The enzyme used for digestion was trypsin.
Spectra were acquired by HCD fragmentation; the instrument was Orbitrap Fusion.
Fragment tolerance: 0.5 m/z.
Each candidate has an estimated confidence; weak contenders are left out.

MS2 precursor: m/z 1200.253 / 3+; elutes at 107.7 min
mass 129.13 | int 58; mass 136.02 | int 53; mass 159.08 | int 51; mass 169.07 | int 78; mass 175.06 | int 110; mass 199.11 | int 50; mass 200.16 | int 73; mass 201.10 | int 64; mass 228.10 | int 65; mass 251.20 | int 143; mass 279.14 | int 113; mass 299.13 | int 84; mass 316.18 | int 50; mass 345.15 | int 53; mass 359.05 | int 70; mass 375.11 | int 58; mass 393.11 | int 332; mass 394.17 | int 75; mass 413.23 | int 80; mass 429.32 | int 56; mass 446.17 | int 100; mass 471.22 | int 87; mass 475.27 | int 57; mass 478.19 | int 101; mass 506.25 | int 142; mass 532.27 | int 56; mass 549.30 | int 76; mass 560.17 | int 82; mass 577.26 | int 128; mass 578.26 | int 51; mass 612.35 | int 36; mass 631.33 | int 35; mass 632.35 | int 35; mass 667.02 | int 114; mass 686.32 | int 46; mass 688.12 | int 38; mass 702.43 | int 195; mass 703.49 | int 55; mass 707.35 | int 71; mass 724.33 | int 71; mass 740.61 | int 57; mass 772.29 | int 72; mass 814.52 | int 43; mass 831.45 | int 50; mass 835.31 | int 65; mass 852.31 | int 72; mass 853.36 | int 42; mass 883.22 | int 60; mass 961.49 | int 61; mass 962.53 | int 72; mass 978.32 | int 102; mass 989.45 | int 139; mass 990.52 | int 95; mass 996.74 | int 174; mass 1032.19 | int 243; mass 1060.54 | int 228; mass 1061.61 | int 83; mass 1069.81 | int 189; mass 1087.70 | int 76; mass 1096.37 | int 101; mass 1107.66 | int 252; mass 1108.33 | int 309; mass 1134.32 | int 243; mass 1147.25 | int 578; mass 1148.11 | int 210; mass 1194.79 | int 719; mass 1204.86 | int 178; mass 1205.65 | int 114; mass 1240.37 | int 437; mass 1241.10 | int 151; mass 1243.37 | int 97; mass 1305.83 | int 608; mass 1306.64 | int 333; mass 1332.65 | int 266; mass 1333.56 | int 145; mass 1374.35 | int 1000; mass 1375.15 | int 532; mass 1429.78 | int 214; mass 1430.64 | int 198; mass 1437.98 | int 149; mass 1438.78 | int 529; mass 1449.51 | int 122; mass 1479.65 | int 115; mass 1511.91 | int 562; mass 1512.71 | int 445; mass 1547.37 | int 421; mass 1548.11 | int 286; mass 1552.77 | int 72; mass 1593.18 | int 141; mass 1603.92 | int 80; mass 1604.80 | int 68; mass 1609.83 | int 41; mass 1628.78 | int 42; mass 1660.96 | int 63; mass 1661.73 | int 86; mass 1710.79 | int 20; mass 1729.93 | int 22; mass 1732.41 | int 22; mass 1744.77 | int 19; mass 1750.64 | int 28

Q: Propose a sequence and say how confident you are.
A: FMNLAFQHMADTAERLNEFPEQFEPLFGLR
Estimated confidence: 0.98

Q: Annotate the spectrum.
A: [(1374.35, "y23++"), (1305.83, "y22++"), (1147.25, "y19++"), (1511.91, "y25++"), (1240.37, "y21++"), (1547.37, "y26++"), (393.11, "b3"), (1332.65, "y11"), (1107.66, "y28+++"), (1134.32, "b19++"), (1032.19, "y26+++"), (1060.54, "b18++"), (702.43, "y6"), (1069.81, "y27+++"), (1204.86, "y20++"), (996.74, "y16++"), (1437.98, "y24++"), (1333.56, "y11 13C"), (251.20, "a2"), (506.25, "b4"), (989.45, "b8"), (577.26, "b5"), (1449.51, "b24++"), (1479.65, "y12"), (667.02, "y11++"), (279.14, "b2"), (175.06, "y1"), (978.32, "y8"), (1096.37, "y18++"), (478.19, "a4"), (990.52, "b8 13C"), (560.17, "b5-NH3"), (1603.92, "y27++"), (549.30, "a5"), (1087.70, "y18-H2O++"), (394.17, "b3 13C"), (852.31, "b7"), (724.33, "b6"), (835.31, "b7-NH3"), (1660.96, "y28++"), (375.11, "b3-H2O"), (475.27, "y4-NH3"), (703.49, "y6 13C"), (345.15, "y3"), (578.26, "b5 13C"), (831.45, "y7"), (814.52, "y7-NH3"), (853.36, "b7 13C")]

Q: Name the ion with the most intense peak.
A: The ion y23++ accounts for m/z 1374.35: the last 23 residues (HMADTAERLNEFPEQFEPLFGLR), charge 2+.

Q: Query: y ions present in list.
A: y1, y3, y6, y7, y8, y11, y12, y16, y18, y19, y20, y21, y22, y23, y24, y25, y26, y27 and y28.

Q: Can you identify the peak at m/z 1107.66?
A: m/z 1107.66 is due to y28+++, that is, the last 28 residues (NLAFQHMADTAERLNEFPEQFEPLFGLR), charge 3+.

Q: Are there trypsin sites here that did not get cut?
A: The peptide has 1, after R15.